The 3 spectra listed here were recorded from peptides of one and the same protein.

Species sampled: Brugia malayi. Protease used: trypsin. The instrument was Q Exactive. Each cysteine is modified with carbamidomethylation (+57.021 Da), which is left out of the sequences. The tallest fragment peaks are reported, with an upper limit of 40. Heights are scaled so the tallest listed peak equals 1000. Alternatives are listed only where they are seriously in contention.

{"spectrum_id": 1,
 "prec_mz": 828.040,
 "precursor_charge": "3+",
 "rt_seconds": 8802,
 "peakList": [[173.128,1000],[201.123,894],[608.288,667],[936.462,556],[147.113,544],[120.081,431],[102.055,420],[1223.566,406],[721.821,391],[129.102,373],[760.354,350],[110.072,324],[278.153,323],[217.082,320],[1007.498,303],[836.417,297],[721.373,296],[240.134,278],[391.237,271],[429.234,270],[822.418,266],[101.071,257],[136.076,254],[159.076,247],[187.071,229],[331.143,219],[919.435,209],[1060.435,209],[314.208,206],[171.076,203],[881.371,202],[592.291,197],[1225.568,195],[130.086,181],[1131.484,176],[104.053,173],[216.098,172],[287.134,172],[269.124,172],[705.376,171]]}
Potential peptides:
1. SLIDGPCAMDAQSEANTLGCLMK (confidence 99%)
Peak labels: Q immonium 101.071 | E immonium 102.055 | M immonium 104.053 | y_1-H2O 129.102 | y_1-NH3 130.086 | y_1 147.113 | int DA-CO 159.076 | a_2 173.128 | int DA 187.071 | b_2 201.123 | int QS 216.098 | int SE 217.082 | int AQS-H2O 269.124 | y_2 278.153 | int AQS 287.134 | b_3 314.208 | int LGC 331.143 | y_3 391.237 | b_4 429.234 | y_5 608.288 | y_6 721.373 | y_14-H2O++ 760.354 | y_7 822.418 | y_8-NH3 919.435 | y_8 936.462 | y_9 1007.498 | b_10 1060.435 | b_11 1131.484 | y_11 1223.566

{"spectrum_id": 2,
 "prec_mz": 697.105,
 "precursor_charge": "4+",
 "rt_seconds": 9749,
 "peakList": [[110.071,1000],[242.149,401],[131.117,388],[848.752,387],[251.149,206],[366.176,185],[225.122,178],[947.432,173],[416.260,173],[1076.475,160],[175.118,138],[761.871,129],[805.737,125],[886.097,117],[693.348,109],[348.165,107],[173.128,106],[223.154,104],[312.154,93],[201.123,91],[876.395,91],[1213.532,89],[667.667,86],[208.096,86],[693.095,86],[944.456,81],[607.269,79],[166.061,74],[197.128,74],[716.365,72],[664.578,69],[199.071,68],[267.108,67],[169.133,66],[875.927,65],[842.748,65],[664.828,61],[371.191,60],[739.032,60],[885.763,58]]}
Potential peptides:
1. LQESLVDIHLDPVLHEACANDIQR (confidence 99%)
Peak labels: H immonium 110.071 | int PV-CO 169.133 | int SL-CO 173.128 | y_1 175.118 | int PV 197.128 | int SL 201.123 | int IH-CO 223.154 | b_2-NH3 225.122 | b_2 242.149 | int IH 251.149 | int HE 267.108 | int DPV 312.154 | int DIH 366.176 | b_3 371.191 | y_3 416.260 | y_10++ 607.269 | y_17+++ 667.667 | y_6 716.365 | y_19+++ 739.032 | y_13++ 761.871 | y_21+++ 805.737 | y_22+++ 848.752 | y_15++ 875.927 | y_7 876.395 | y_16++ 944.456 | y_8 947.432 | y_9 1076.475 | y_10 1213.532

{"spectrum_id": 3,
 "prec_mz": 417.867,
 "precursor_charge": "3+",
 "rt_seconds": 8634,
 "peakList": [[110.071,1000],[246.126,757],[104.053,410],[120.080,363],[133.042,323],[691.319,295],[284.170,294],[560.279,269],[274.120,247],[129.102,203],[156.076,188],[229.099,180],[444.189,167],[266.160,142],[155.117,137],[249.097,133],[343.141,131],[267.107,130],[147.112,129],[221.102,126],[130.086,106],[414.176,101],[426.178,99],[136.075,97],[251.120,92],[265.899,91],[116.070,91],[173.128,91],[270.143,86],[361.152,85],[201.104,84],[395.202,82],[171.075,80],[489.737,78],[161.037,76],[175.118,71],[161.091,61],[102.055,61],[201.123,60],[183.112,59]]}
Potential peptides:
1. CLSTVMFEHK (confidence 99%)
Peak labels: E immonium 102.055 | M immonium 104.053 | H immonium 110.071 | F immonium 120.080 | y_1-H2O 129.102 | y_1-NH3 130.086 | a_1 133.042 | y_1 147.112 | int LS-CO 173.128 | int LS-H2O 183.112 | int LS 201.123 | a_2 246.126 | int EH-H2O 249.097 | y_2-H2O 266.160 | int EH 267.107 | b_2 274.120 | y_2 284.170 | b_3-H2O 343.141 | b_3 361.152 | y_3-H2O 395.202 | int FEH 414.176 | b_4-H2O 444.189 | y_8++ 489.737 | y_4 560.279 | y_5 691.319

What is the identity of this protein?
Bm3368, isoform a (Bm3368, A0A0J9XWM0).

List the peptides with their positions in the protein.
SLIDGPCAMDAQSEANTLGCLMK (498-520), CLSTVMFEHK (774-783), LQESLVDIHLDPVLHEACANDIQR (1067-1090).

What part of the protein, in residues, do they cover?
Out of 1195 residues, 57; that is 5%.